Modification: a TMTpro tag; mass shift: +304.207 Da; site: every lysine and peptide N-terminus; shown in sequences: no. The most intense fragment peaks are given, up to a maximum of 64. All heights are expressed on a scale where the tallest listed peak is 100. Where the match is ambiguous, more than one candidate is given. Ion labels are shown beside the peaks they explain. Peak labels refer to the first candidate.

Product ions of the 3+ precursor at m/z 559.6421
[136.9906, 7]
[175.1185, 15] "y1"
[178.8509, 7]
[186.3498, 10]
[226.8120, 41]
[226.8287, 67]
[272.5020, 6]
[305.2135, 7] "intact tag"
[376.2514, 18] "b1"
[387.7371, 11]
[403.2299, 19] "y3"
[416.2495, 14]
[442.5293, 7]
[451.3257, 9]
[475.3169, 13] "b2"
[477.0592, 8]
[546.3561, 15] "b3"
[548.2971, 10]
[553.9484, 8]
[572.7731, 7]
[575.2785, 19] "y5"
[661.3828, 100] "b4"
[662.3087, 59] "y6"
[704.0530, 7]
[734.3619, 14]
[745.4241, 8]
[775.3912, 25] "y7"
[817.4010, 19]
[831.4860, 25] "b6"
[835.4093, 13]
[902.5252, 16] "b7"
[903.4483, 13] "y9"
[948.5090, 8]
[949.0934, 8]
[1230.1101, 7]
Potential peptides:
#1 AVADLGALSGDLDR	secure
Modifications: only the fixed ones
Formula: C65[13C]7H122N18[15N]2O25
Calculated monoisotopic mass: 1675.9066 Da
Error: -1.2 ppm
Intensity explained: 54%
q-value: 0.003
Measured neutral mass: 1675.904 Da

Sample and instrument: Proteins were cut into peptides with trypsin. Instrument | Orbitrap Fusion Lumos.